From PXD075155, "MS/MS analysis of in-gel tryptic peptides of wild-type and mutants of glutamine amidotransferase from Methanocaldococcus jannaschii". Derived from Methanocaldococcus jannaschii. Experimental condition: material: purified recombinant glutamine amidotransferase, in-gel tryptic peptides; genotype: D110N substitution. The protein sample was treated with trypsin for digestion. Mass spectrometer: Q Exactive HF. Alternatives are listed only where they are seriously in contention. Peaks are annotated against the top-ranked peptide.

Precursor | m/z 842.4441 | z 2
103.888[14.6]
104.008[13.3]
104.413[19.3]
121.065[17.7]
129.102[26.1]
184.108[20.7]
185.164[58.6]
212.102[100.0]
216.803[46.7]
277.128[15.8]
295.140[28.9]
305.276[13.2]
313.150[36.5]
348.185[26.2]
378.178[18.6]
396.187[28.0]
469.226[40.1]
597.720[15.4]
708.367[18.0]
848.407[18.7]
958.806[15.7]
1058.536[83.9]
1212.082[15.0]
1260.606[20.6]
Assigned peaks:
- y1-H2O, 129.102
- a2, 185.164
- int. PNT-H2O, 295.140
- int. PNT, 313.150
- y3, 348.185
- int. PLEE, 469.226
- y7, 848.407
- y9, 1058.536
Rank 1: IVPNTTPLEEIESNK 60%
Precursor neutral mass: 1682.874 Da